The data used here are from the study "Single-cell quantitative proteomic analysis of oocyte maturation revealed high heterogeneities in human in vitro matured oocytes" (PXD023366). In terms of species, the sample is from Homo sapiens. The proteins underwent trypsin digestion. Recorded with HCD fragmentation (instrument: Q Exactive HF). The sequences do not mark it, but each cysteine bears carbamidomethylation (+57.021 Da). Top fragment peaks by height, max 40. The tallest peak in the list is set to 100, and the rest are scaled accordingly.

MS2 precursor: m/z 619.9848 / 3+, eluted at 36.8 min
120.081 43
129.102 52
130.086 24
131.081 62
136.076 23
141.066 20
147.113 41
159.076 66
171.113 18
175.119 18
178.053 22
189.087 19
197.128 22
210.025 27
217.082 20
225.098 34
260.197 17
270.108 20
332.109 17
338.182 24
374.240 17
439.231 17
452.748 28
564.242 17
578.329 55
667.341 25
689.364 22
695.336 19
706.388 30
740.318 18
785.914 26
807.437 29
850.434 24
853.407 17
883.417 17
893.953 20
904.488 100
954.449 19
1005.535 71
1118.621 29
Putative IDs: {"ASEDISHITPTQGFNIK": 0.99}
Modifications: none
Calculated mass: 1856.9268 Da
Precursor mass error: +3.1 ppm
Matched intensity: 83%
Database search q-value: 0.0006
Protein's organism: Homo sapiens
Cleavage: one end was not made by the enzyme
Residues the ladder does not order: D4-H7, G13-F14
Fragment matches:
120.081 43 F immonium
129.102 52 y1-H2O+
130.086 24 y1-NH3+
131.081 62 a2+
136.076 23 n/a
141.066 20 b2-H2O+
147.113 41 y1+
159.076 66 b2+
171.113 18 n/a
175.119 18 n/a
178.053 22 n/a
189.087 19 int(SE-CO)
197.128 22 n/a
210.025 27 n/a
217.082 20 int(SE)
225.098 34 int(SH)
260.197 17 y2+
270.108 20 b3-H2O+
332.109 17 int(SED)
338.182 24 int(ISH)
374.240 17 y3+
439.231 17 int(SHIT)
452.748 28 y8++
564.242 17 n/a
578.329 55 y5+
667.341 25 n/a
689.364 22 y6-NH3+
695.336 19 n/a
706.388 30 y6+
740.318 18 b7+
785.914 26 y14++
807.437 29 y7+
850.434 24 y15++
853.407 17 b8+
883.417 17 n/a
893.953 20 y16++
904.488 100 y8+
954.449 19 b9+
1005.535 71 y9+
1118.621 29 y10+